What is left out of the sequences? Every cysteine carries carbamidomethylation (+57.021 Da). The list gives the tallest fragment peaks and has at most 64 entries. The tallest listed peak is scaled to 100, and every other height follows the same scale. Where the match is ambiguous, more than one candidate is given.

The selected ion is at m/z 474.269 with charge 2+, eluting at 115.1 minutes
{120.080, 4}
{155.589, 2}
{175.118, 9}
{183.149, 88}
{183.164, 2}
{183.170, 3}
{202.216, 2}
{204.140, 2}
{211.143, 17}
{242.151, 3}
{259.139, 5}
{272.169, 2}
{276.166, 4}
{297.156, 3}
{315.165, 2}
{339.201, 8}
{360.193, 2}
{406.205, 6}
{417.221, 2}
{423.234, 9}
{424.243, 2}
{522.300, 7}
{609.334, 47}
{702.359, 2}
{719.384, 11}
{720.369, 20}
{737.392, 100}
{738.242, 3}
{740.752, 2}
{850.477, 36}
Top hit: PIQSVFTR (confidence 0.99)
Mods: none | Chemical formula: C43H70N12O12 | Theoretical neutral mass: 946.5236 Da | Bond coverage: 7 of 7 | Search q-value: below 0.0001 | Organism: Homo sapiens | Order taken from the database: none
Fragment annotation: 175.118: y1, 276.166: y2, 423.234: y3, 522.300: y4, 609.334: y5, 737.392: y6, 850.477: y7, 211.143: b2, 339.201: b3, 259.139: y2-NH3, 406.205: y3-NH3, 719.384: y6-H2O, 720.369: y6-NH3, 360.193: y6-H2O^2, 183.149: a2, 242.151: internal IQ, 297.156: internal QSV-H2O, 315.165: internal QSV, 120.080: imm. F

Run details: The sample material stems from Homo sapiens. Experimental condition: material: L-PRF conditioned medium; extract: conditioned medium, 3 kDa ultrafiltration. Proteolysis: trypsin. The instrument in this experiment was LTQ Orbitrap Elite; ions were fragmented by HCD.